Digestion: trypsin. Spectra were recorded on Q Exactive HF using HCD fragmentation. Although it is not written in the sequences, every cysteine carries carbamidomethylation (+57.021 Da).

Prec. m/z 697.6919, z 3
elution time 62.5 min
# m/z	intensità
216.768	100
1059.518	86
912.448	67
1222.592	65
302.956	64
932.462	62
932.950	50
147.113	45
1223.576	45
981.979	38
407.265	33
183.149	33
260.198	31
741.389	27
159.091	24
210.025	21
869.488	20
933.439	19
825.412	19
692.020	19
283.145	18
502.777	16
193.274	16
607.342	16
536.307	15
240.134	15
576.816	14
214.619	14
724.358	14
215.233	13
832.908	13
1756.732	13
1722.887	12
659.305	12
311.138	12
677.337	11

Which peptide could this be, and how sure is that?
KVAEANQKYFSSMAEFLK
Confidence: confident
Alternative assignments: none

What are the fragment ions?
m/z 1059.518: y(9)
m/z 912.448: y(8)
m/z 1222.592: y(10)
m/z 932.462: y(16)^2+
m/z 147.113: y(1)
m/z 981.979: y(17)^2+
m/z 407.265: y(3)
m/z 260.198: y(2)
m/z 741.389: b(7)
m/z 869.488: b(8)
m/z 825.412: y(7)
m/z 692.020: parent-NH3^3+
m/z 283.145: internal YF-CO
m/z 607.342: y(5)
m/z 536.307: y(4)
m/z 724.358: b(7)-NH3
m/z 311.138: internal YF
m/z 677.337: b(12)^2+

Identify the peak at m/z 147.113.
It is y(1) at m/z 147.113: the last residue (K), charge 1+.